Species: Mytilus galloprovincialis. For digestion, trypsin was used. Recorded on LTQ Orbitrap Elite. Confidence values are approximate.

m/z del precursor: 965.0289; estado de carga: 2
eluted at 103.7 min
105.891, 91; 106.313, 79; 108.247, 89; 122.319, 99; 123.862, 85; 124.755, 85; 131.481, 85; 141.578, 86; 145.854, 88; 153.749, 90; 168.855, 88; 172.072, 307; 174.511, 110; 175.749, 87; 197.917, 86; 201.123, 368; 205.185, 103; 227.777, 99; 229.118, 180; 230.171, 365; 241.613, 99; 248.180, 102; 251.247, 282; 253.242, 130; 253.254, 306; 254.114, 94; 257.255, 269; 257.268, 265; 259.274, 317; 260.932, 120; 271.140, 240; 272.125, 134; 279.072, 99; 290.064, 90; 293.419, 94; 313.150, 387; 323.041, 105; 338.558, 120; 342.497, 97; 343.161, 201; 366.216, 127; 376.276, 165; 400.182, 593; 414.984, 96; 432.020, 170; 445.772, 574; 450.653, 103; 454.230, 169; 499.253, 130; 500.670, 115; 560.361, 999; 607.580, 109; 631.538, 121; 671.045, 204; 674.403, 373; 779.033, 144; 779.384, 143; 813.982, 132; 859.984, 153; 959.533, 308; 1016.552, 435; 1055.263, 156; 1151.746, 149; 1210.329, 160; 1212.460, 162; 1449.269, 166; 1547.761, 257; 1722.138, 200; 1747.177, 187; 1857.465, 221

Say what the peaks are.
* 376.276 = y1 +K(tmt)
* 560.361 = y3 +PS
* 674.403 = y4 +N
* 959.533 = y7 +PST
* 1016.552 = y8 +G
* 229.118 = b2 +DI
* 343.161 = b3 +N
* 400.182 = b4 +G
* 499.253 = b5 +V
* 201.123 = a2
* 271.140 = internal NGV
* 313.150 = internal TNP
* 230.171 = cleaved tag

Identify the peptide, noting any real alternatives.
DINGVVTTIGPSTNPSK(tmt) 99%

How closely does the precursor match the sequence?
theoretical_mz=965.0282; error=+0.8 ppm.

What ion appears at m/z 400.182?
m/z 400.182 is due to b4, that is, the first 4 residues (DING), charge 1+.